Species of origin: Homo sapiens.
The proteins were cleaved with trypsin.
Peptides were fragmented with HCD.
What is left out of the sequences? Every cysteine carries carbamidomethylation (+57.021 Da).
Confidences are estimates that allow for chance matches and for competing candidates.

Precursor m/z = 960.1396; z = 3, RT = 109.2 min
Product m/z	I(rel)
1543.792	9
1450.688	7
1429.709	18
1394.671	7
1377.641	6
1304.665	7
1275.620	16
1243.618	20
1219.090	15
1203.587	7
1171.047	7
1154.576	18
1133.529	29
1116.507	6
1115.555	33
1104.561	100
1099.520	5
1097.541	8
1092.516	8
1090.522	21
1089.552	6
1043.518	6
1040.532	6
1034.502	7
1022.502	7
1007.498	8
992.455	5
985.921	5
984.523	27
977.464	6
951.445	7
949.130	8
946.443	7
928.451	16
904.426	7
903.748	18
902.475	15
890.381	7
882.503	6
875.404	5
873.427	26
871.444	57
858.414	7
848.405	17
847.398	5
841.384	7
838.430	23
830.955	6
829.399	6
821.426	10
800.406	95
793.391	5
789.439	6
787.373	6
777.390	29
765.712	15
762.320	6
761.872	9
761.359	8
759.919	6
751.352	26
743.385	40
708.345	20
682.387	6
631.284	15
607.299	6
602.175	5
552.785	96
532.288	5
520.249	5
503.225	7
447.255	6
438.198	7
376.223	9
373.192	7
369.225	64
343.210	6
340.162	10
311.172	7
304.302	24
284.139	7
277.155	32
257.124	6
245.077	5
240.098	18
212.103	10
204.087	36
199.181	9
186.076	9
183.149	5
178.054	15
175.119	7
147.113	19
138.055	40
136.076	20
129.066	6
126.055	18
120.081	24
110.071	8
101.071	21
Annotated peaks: y1+ = 147.11, y5+ = 607.30, y6+ = 708.35, y7+ = 821.43, y8+ = 1007.50, y9+ = 1104.56, y9++ = 552.79, y11+ = 1304.67, y15++ = 838.43, y18++ = 1040.53, y19++ = 1097.54, y20++ = 1154.58, y22++ = 1275.62, b10+ = 1203.59, b3-H2O+ = 311.17, imm Q = 101.07, imm Y = 136.08
Suggested sequence: LSQNQNNYQISGNLTVPWITGCSRK (0.90)
Modifications: only the fixed ones
Formula: C123H196N38O40S
Calculated mass: 2877.4192 Da
Precursor mass error: -7.7 ppm
Matched intensity: 25%
Cleavages seen: 12 of 24
Precursor neutral mass: 2877.397 Da
Stretches of unproven order: L1-Q3, N4-Q5, Y8-I10, S11-L14, T15-V16, G21-R24
Probably co-isolated: MLQTQNAAFQPNQYQMLAGPGGYPPR (3+), giving y1+ = 175.12, y3+ = 369.23, b3+ = 373.19, y4+ = 532.29, y7+ = 743.39, b7+ = 787.37, y8+ = 800.41, b8+ = 858.41, y9+ = 871.44, y10+ = 984.52, y12+ = 1243.62